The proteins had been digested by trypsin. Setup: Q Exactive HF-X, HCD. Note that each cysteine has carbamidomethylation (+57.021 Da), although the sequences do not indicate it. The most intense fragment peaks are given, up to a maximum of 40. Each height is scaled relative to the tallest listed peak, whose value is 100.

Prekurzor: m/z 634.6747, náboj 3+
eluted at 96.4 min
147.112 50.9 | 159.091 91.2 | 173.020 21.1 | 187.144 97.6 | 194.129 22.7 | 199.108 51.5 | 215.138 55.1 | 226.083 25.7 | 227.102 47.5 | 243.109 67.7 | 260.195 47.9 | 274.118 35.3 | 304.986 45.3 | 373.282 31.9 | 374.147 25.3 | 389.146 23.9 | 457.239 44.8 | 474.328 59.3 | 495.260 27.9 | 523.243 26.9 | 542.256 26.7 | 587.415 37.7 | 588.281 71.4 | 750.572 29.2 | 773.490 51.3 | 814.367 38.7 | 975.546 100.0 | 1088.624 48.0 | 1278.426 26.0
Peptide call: TLNQMPELSDWLTLIK
Confidence: 0.99
Modifications: none; Theoretical neutral mass: 1900.9968 Da; Intensity explained: 78%
Assignments:
  147.112 y1
  159.091 Imm-W
  187.144 y3 2+
  199.108 int(PE-CO)
  215.138 b2
  227.102 int(PE)
  243.109 int(NQ)
  260.195 y2
  373.282 y3
  374.147 int(NQM)
  389.146 int(SDW)
  457.239 b4
  474.328 y4
  587.415 y5
  588.281 b5
  773.490 y6
  814.367 b7
  975.546 y8
  1088.624 y9